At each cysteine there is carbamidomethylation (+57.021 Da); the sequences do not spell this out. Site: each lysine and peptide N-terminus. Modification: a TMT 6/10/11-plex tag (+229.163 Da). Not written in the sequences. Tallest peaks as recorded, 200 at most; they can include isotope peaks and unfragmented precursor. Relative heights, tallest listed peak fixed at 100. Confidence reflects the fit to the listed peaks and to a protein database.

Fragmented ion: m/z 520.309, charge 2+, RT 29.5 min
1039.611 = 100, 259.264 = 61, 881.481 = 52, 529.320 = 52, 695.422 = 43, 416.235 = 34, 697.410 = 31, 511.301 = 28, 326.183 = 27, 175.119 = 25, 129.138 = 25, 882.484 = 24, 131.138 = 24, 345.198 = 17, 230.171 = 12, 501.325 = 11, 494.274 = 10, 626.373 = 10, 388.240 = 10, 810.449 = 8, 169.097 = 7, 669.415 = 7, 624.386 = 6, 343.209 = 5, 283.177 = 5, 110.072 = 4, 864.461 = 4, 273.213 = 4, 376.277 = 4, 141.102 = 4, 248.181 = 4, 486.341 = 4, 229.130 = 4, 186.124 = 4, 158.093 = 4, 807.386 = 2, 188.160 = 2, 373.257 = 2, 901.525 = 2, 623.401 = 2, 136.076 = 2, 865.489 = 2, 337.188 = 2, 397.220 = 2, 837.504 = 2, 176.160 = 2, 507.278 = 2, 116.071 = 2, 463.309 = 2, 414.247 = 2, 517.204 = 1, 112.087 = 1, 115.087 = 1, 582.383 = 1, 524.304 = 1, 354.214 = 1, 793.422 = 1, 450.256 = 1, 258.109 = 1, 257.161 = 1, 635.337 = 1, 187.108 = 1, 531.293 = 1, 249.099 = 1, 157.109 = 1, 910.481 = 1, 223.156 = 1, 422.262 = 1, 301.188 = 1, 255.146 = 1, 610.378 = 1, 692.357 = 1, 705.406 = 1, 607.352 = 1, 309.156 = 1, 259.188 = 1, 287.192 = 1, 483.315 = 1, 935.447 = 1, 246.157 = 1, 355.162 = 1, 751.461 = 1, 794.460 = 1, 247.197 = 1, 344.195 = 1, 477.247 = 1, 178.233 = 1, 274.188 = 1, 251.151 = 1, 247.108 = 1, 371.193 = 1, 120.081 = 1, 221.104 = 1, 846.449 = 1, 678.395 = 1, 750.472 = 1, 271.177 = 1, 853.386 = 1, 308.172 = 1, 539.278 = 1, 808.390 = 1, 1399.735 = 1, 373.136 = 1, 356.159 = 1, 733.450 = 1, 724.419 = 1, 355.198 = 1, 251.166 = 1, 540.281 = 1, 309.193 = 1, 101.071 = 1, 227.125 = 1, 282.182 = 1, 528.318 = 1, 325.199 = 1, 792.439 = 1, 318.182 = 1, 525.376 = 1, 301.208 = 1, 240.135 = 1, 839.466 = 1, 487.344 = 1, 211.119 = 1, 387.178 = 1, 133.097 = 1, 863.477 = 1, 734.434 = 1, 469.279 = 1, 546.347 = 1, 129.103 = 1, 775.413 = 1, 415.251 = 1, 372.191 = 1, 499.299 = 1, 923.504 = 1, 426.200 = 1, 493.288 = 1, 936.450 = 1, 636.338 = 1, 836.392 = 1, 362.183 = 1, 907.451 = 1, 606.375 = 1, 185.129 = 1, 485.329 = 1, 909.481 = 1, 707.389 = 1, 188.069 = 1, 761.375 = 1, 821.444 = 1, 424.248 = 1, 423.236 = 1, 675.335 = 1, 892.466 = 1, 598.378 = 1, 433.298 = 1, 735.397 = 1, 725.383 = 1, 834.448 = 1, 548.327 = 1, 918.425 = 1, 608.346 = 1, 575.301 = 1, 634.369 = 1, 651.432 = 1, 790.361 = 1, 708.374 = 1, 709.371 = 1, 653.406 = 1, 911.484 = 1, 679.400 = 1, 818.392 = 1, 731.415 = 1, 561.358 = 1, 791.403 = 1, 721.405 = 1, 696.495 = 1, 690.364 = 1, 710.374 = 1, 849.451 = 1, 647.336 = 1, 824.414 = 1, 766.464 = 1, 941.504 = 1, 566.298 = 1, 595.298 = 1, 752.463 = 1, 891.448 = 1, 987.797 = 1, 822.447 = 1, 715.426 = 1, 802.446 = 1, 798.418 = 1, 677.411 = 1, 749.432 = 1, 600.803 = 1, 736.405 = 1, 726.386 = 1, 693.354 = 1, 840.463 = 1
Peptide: DAIPAPAR
Confidence: 99%
Share of listed intensity explained: 66%; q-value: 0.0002; Protein match: Ribosomal RNA small subunit methyltransferase H (rsmH, Q07876); Location: 188-195; Order not fixed by the main ion series: none
Marked peaks:
112.087	Imm-R-NH3
129.138	reporter ion
131.138	reporter ion
141.102	internal-PA-CO
157.109	y1-H2O
158.093	y1-NH3
169.097	internal-PA
175.119	y1
185.129	internal-AI
229.130	y2-NH3
230.171	whole tag
240.135	internal-APA
246.157	y2
282.182	internal-AIP
325.199	y3-H2O
326.183	y3-NH3
337.188	internal-PAPA
343.209	y3
345.198	b1
388.240	a2
397.220	y4-NH3
414.247	y4
415.251	y4 13C
416.235	b2
494.274	y5-NH3
501.325	a3
511.301	y5
529.320	b3
598.378	a4
607.352	y6-NH3
624.386	y6
626.373	b4
669.415	a5
678.395	y7-NH3
679.400	y7-NH3 13C
695.422	y7
697.410	b5
766.464	a6
794.460	b6
1039.611	precursor

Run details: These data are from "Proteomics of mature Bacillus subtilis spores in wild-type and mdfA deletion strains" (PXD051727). In terms of species, the sample is from Bacillus subtilis PY79. For digestion, trypsin was used. The mass spectrometer used for acquisition was Orbitrap Fusion.